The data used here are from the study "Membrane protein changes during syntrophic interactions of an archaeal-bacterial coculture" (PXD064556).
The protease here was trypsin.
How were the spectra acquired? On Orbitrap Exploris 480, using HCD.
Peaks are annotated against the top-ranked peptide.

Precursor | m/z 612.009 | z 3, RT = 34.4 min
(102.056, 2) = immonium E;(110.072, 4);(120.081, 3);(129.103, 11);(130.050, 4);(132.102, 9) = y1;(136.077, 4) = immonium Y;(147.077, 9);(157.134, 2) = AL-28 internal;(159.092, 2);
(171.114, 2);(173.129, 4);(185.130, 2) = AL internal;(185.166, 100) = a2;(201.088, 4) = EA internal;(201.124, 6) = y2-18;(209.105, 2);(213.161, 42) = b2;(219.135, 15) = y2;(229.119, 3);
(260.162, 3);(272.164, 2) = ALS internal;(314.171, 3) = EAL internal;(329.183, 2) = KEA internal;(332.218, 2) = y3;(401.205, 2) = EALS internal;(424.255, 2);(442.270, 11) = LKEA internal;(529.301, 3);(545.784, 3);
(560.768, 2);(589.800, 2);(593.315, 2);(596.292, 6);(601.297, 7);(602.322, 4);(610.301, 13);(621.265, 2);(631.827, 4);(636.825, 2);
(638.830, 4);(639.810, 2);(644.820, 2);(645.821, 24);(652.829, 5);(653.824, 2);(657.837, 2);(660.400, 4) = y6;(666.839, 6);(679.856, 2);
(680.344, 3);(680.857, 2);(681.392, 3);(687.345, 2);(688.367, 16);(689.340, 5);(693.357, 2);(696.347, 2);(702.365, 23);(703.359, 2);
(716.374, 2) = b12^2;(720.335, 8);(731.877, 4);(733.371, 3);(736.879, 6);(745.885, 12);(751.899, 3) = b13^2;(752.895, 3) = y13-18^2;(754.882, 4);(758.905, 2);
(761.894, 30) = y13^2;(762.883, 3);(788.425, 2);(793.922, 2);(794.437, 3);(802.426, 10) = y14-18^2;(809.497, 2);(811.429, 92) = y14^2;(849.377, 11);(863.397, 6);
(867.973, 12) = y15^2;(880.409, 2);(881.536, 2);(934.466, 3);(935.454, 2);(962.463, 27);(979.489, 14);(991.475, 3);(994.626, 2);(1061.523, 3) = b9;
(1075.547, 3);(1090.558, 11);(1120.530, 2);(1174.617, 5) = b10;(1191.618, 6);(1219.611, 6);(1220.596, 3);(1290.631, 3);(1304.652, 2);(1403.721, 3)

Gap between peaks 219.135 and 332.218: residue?
Difference 113.083, in line with leucine or isoleucine (L/I) (residue mass 113.084).

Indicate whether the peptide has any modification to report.
No, none to report.

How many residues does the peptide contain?
Residue count: 16.

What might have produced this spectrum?
1) VIVGYREDELKEALSL	firm, 99%

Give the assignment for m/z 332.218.
Identity of m/z 332.218: y3 - the last 3 residues (LSL), charge 1+.

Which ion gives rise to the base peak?
What appears at m/z 185.166 is a2, namely the first 2 residues (VI), charge 1+, minus CO.

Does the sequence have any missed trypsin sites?
2 found, after R6 and K11.